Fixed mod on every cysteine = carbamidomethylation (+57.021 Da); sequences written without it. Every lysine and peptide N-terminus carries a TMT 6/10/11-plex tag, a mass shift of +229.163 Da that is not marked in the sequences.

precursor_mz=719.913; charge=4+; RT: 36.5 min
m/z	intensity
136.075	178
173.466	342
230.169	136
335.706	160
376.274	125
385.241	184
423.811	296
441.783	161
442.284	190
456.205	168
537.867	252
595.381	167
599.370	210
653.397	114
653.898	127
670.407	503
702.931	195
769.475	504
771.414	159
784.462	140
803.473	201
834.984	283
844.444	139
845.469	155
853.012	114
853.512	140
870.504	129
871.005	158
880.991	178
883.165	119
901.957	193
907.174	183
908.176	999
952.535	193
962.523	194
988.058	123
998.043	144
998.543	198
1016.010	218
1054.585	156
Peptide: ALANAVLAYATYVDDLDKLK with a sodium ion in place of a proton (+21.982 Da) (unlocalised)
ID confidence: highly likely, 90%
Precursor neutral mass: 2875.623 Da
What each peak is:
136.075	178	immonium Y
173.466	342	?
230.169	136	whole tag
335.706	160	?
376.274	125	y1
385.241	184	?
423.811	296	y3++
441.783	161	?
442.284	190	?
456.205	168	?
537.867	252	y5++
595.381	167	y6++
599.370	210	b4
653.397	114	?
653.898	127	?
670.407	503	b5
702.931	195	?
769.475	504	b6
771.414	159	?
784.462	140	?
803.473	201	?
834.984	283	?
844.444	139	?
845.469	155	y10++
853.012	114	?
853.512	140	?
870.504	129	?
871.005	158	?
880.991	178	y11++
883.165	119	?
901.957	193	?
907.174	183	?
908.176	999	?
952.535	193	?
962.523	194	y12++
988.058	123	?
998.043	144	y13++
998.543	198	y13++ isotope
1016.010	218	?
1054.585	156	y14++

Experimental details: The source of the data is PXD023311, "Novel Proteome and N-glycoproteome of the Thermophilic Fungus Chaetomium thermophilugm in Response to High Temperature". Species sampled: Thermochaetoides thermophila. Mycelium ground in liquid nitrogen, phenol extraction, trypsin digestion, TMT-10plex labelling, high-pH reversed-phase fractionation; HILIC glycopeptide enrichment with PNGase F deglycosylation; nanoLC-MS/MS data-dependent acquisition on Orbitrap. Conditions of this sample: strain: CGMCC 3.17990; material: mycelium; medium: CCM medium; time: 3 days growth; temperature: 30, 50 and 55 °C mixed in one TMT set; fraction: 18. Enzyme: trypsin. Mass spectrometer Q Exactive Plus, fragmentation HCD.